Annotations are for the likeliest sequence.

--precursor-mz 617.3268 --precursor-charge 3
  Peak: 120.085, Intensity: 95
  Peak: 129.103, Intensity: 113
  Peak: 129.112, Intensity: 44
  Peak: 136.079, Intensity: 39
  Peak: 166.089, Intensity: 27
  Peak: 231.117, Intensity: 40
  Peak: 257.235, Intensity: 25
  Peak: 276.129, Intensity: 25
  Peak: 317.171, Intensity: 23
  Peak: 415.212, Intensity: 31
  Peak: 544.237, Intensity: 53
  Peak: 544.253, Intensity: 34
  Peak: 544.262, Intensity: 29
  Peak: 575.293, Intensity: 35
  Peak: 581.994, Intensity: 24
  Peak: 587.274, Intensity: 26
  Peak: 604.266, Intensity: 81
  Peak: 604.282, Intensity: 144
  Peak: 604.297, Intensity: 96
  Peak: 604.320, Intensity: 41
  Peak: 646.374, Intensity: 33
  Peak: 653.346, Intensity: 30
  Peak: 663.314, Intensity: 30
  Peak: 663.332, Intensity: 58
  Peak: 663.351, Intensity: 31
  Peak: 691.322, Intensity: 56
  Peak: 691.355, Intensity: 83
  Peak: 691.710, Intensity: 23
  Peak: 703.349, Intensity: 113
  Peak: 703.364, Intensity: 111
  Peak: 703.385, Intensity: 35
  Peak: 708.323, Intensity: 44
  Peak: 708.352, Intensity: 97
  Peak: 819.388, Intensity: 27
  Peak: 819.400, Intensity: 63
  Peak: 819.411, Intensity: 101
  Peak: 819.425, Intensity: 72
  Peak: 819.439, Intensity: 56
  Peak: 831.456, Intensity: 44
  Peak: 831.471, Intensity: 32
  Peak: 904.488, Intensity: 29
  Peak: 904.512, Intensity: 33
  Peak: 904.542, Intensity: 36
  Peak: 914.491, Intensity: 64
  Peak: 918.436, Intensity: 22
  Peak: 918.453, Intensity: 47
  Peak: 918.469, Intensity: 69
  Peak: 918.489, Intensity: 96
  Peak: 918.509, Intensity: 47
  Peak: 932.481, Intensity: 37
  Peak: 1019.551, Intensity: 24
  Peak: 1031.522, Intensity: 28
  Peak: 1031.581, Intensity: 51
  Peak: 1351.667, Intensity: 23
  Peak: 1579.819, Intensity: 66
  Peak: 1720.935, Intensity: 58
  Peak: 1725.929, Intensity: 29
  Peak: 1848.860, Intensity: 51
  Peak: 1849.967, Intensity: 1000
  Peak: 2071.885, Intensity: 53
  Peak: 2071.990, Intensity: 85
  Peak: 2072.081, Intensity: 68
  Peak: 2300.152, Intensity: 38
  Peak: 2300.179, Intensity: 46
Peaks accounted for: y4 = 604.282, y5 = 703.349, y6 = 831.456, y7 = 918.489, y8 = 1031.581, b3 = 415.212, b4 = 544.253, b5 = 691.322, b6 = 819.411, b7 = 932.481, b8 = 1019.551, y13-H2O = 1720.935, b7-H2O = 914.491, a2 = 231.117, a5 = 663.332, a7 = 904.512, prec = 1849.967
Hits:
1. (-17.03)-QFREFKLSKVWRDQ, probability 99%
PTMs: cyclisation to pyroglutamate on the N-terminus | Elemental formula: C86H128N24O22 | Monoisotopic mass: 1848.9635 Da | Mass error: -2.7 ppm | Bonds covered: 8 of 13 | Organism: Homo sapiens | Residues whose order the peaks leave open: Q1-R3, W11-Q14

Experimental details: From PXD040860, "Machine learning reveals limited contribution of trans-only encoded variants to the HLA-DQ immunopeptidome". In terms of species, the sample is from Homo sapiens. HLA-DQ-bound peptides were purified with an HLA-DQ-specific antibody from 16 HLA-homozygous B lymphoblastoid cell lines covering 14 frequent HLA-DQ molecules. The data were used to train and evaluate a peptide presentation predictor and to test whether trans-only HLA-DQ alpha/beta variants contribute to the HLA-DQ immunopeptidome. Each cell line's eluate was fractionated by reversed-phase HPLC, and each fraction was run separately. The sample: run type: fraction series; strain: IHW09072; material: HLA-homozygous B lymphoblastoid cells; medium: RPMI with 15% fetal bovine serum and sodium pyruvate; extract: HLA-DQ-bound peptides (SPVL3 antibody affinity eluate); fraction: RP-HPLC fraction 23. Was there a digestion step? No, the peptides were measured without protease treatment. For these measurements the instrument was TripleTOF 5600.